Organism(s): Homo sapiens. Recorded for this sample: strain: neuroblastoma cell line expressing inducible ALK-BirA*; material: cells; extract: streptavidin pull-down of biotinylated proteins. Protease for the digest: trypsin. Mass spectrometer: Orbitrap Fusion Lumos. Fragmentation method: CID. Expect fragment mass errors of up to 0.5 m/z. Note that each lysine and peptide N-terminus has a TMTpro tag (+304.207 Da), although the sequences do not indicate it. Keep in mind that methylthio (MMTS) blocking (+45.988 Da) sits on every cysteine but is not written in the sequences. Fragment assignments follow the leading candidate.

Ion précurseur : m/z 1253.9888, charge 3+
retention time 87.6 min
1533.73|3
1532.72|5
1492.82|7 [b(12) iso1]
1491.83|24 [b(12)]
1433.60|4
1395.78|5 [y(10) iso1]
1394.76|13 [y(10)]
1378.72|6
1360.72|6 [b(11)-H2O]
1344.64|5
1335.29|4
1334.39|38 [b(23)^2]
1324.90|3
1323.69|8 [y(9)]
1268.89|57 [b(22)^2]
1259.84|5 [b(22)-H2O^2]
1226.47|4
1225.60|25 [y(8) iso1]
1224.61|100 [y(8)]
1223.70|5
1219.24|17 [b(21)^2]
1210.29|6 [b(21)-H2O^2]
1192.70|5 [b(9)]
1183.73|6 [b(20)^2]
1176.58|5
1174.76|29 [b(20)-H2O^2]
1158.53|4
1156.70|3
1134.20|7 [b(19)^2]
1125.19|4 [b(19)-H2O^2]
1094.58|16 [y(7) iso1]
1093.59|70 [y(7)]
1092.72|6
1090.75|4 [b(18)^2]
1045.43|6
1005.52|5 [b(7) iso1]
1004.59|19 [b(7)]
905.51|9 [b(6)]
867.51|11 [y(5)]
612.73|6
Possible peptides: {"TAELSVVSTSVISEQSEQSVAVMPEPSMTK": "probable"}
Modified residues: only the fixed ones | Elemental formula: C148[13C]14H273N35[15N]4O57S2 | Calculated monoisotopic mass: 3758.9455 Da | Precursor error: -0.2 ppm | Intensity explained: 88% | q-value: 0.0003 | Species: Homo sapiens | Residues whose order the peaks leave open: T1-V6, S8-T9, S10-I12, S13-Q18, P24-E25, P26-K30